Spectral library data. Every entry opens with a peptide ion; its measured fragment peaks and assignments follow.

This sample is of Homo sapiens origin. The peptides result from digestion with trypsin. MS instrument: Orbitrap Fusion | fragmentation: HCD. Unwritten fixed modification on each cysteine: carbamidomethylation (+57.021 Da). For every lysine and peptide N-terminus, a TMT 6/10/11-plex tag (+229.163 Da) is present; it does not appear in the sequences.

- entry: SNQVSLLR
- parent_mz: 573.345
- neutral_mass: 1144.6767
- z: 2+
m/z Abund label
158.092 134 y1-NH3
173.150 70
173.456 180
175.119 949 y1
230.170 999 cleaved tag
248.181 93
271.176 253 y2-NH3
301.208 109
301.244 187
317.202 146 b1
329.238 373
329.690 71
364.200 181
373.206 143
376.275 270
414.292 82
420.743 80
430.287 98
431.245 104 b2
433.298 104
447.313 109
458.281 457
477.325 97
485.330 108
488.320 89 y4
552.337 80
558.343 109
559.304 423 b3
562.341 93
564.339 347 precursor-H2O^2
564.836 411 precursor-NH3^2
565.331 149
571.367 135
575.371 137
584.397 95
587.387 82 y5
630.377 95 a4
658.372 347 b4
661.411 90
687.460 349
699.425 159
715.448 102 y6
727.394 238 b5-H2O
732.446 138
745.405 611 b5
770.462 104
788.477 74
816.506 159
817.502 347
829.489 192 y7
830.495 216 a6
840.478 160 b6-H2O
845.528 79
858.490 644 b6
916.528 205
970.575 77
971.575 339 b7
973.544 92
986.616 110
987.614 548
988.606 978
989.576 662
990.565 684
991.562 947
P(correct): 99%

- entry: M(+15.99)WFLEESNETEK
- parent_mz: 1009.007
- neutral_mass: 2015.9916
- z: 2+
m/z Abund label
108.556 24
108.611 19
110.071 20
138.055 20
149.534 16
149.541 20
149.547 61
149.554 25
149.561 27
173.149 16
173.462 23
175.119 26
230.170 188 cleaved tag
248.181 58
285.212 22
288.203 39
313.207 46
376.275 99 y1
377.205 46 b1
433.298 22
445.276 62
471.293 18
499.291 44
505.318 31 y2
563.283 19 b2
570.357 15
592.347 16
606.367 45 y3
618.361 20
646.356 59 b3-CH4SO
671.402 22
710.355 27 b3
735.415 18 y4
759.440 47 b4-CH4SO
784.486 15
834.495 19
849.454 21 y5
888.481 54 b5-CH4SO
936.485 70 y6
952.479 19 b5
967.999 50
972.511 15
977.004 999 precursor-CH4SO^2
994.627 18
1000.494 32 precursor-NH3^2
1017.522 37 b6-CH4SO
1065.524 60 y7
1184.594 22
1194.569 53 y8
1218.606 18 b8-CH4SO
1248.575 19
1307.651 68 y9
1347.644 19 b9-CH4SO
1362.665 17
1454.720 34 y10
1577.734 20 b11-CH4SO
1640.802 39 y11
1723.837 19
1731.787 37
1794.875 22
1795.878 44
1796.878 65
1860.904 16
1862.872 17
P(correct): 99%

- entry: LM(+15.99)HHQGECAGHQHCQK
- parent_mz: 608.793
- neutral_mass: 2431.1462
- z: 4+
m/z Abund label
110.071 329 immonium H
167.055 36
173.457 121
221.084 48
230.170 53 cleaved tag
239.095 209
266.125 35 internal AGH
285.009 53
299.061 174
336.710 43
350.708 33
355.069 999
368.710 113
373.080 128
376.276 74 y1
382.707 57 b4^2
401.214 123 y4^2
414.737 80
415.036 90
418.994 64
446.736 60 b5^2
456.239 65
456.733 43 y5-NH3^2
489.055 45
490.288 41 b2
504.334 110 y2
535.352 48
545.248 28
551.918 40
562.285 40 y7^2
563.350 135 b3-CH4SO
572.274 65
572.523 40
588.539 94
588.785 65
592.794 231 precursor-CH4SO^4
593.045 358 precursor-CH4SO^4 iso1
596.934 34
597.801 32 y8^2
599.353 44 a3
602.609 94 y13^3
604.540 34 precursor-NH3^4
604.790 53 precursor-NH3^4 iso1
605.038 47 precursor-NH3^4 iso2
627.348 164 b3
664.365 239 y3
677.818 64 y9^2
683.814 40 b10^2
706.347 28
706.846 32
720.845 34
738.018 34
738.347 84
740.278 42
752.340 42 b11^2
762.340 31 y11-NH3^2
770.851 303 y11^2
784.369 50
801.425 126 y4
816.369 37 b12^2
825.868 48 y12-H2O^2
826.369 170 y12-NH3^2
834.886 57 y12^2
929.477 32 y5
P(correct): 99%

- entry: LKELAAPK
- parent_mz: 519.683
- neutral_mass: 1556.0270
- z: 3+
m/z Abund label
120.081 105
133.043 33
136.076 52
173.459 129
175.119 52
230.170 280 cleaved tag
237.167 56 y2^2
299.061 71
315.258 38 a1
318.212 40
319.210 57
343.254 57 b1
350.760 52 b2^2
374.215 63
376.275 130 y1
401.284 81
414.779 48
415.281 304 b3^2
457.825 83
471.314 106
471.823 311 b4^2
473.253 132
473.287 34
473.328 557 y2
493.345 58
502.273 44
506.844 34
507.342 350 b5^2
528.862 59
542.351 102
542.860 283 b6^2
571.364 32
574.331 121
600.397 38
607.897 124 y7^2
615.402 215 y4
620.323 53
643.399 33
649.342 71
656.390 31
664.439 160
684.378 35
685.365 38
691.948 36
692.449 40
692.952 47
699.962 341
700.459 711
700.961 750
701.463 805
701.963 999
702.391 137
728.488 117 y5
758.425 321
809.374 62
829.555 30 b3
857.528 54 y6
928.589 33
930.597 61
1013.676 97 b5
1084.715 123 b6
1242.782 46
1246.801 46
1248.796 62
P(correct): 99%

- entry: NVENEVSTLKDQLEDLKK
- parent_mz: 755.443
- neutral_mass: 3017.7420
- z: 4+
m/z Abund label
110.071 46
120.081 100
136.076 83
173.461 286
230.170 291 cleaved tag
244.166 87
248.180 68
344.181 379
344.213 55 b1
376.275 296 y1
423.812 342 y3^2
444.266 47
473.329 54
475.344 162
481.326 57 y4^2
504.769 75
505.318 64
572.323 57 b3
588.427 132
594.352 83
618.402 64
649.331 59
666.421 132 y7^2
678.363 52
678.844 73
693.417 48
702.766 73
723.932 73 y8^2
735.390 120
735.454 56 y13^3
744.186 61
744.438 79
744.686 114
744.935 82
750.943 153 precursor-H2O^4
751.189 166 precursor-NH3^4
751.440 246 precursor-NH3^4 iso1
751.690 223 precursor-NH3^4 iso2
781.469 91
786.951 67 b10^2
815.410 115 b5
834.445 98
844.466 179 b11^2
872.506 74
882.167 50
890.982 103
892.502 80
902.562 55 y9^2
914.477 51 b6
930.533 109
948.543 76
954.213 373
954.547 999
1006.535 84
1019.575 129
1029.561 52 b14^2
1053.150 79 y12^2
1054.027 64
1061.556 46
1062.556 105
1087.076 211 b15^2
1138.642 80
1166.649 159
1352.759 51
P(correct): 99%